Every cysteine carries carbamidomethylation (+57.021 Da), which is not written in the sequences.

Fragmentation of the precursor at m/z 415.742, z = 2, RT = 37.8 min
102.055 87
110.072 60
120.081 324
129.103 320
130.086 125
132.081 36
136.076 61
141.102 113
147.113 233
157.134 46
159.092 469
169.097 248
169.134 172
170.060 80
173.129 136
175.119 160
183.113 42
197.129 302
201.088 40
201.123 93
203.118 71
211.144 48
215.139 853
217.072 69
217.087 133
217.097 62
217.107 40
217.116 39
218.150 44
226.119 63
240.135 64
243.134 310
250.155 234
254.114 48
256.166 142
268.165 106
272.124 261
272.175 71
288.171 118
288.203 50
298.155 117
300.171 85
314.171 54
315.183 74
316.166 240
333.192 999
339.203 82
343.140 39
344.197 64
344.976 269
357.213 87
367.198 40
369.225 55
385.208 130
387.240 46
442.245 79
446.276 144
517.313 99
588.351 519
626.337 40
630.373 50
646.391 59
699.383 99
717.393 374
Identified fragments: 147.113 [y1]; 333.192 [y2]; 446.276 [y3]; 517.313 [y4]; 588.351 [y5]; 717.393 [y6]; 243.134 [b2]; 314.171 [b3]; 385.208 [b4]; 129.103 [y1-H2O]; 130.086 [y1-NH3]; 315.183 [y2-H2O]; 316.166 [y2-NH3]; 699.383 [y6-H2O]; 367.198 [b4-H2O]; 215.139 [a2]; 357.213 [a4]; 201.088 [internal EA]; 254.114 [internal EAA-H2O]; 256.166 [internal AAI]; 272.124 [internal EAA]; 272.175 [internal IW-CO]; 300.171 [internal IW]; 442.245 [internal AAIW]; 102.055 [imm E]; 159.092 [imm W]
Peptide: IEAAIWK (0.99)
Modified residues: none
Molecular formula: C40H63N9O10
Calculated mass: 829.4698 Da
Cleavages seen: 6 of 6
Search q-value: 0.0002
Organism: Homo sapiens
Neutral mass: 829.469 Da

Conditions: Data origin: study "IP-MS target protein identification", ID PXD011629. Recorded for this sample: material: SDS-PAGE gel band of immunoprecipitate; treatment: immunoprecipitation with monoclonal antibody; extract: antibody pull-down, in-gel digest. The peptides result from digestion with trypsin. Fragmentation method: HCD.